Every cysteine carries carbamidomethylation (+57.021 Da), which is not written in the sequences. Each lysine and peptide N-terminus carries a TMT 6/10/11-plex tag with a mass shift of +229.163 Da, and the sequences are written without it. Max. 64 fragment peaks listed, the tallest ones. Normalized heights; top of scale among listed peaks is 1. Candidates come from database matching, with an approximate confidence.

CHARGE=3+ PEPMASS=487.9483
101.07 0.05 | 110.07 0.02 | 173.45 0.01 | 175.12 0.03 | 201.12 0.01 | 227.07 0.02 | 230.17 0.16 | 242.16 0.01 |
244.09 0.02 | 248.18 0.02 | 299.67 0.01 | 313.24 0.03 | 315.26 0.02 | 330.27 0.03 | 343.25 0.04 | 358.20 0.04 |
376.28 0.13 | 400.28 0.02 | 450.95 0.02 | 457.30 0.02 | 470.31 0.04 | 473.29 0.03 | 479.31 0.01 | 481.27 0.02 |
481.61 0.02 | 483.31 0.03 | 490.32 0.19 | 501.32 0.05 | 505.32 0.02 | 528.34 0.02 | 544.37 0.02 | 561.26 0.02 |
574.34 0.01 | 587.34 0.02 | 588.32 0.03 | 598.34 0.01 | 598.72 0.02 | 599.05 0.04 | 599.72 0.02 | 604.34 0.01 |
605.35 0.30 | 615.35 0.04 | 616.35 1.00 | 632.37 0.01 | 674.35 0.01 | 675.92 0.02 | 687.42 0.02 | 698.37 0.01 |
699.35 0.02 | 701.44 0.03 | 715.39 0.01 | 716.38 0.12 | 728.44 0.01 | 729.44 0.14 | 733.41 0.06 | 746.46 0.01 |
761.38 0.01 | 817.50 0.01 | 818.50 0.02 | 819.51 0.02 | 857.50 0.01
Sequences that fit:
1. IGTDIQDNK (very strong)
Chemical formula: C57[13C]8H110N14[15N]2O21; Precursor error: -0.7 ppm; Bonds covered: 8 of 8; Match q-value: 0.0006; From protein: Farnesyl pyrophosphate synthase (FDPS, P14324); Species: Homo sapiens; Measured neutral mass: 1460.823 Da; Order taken from the database: none
Fragment matches:
mz,ion
101.07,immonium Q
230.17,cleaved tag
244.09,internal-QD
315.26,a1
343.25,b1
358.20,y4-H2O 2+
376.28,y1
400.28,b2
473.29,y2-NH3
483.31,b3-H2O
490.32,y2
501.32,b3
587.34,y3-H2O
588.32,y3-NH3
598.34,b4-H2O
605.35,y3
616.35,b4
701.44,a5
715.39,y4-H2O
716.38,y4-NH3
729.44,b5
733.41,y4
857.50,b6

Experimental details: The specimen is from Homo sapiens. Experimental condition: material: sperm from semen; clinical group: normal. The protease here was trypsin. The measurements used Orbitrap Fusion as the mass spectrometer and HCD for fragmentation.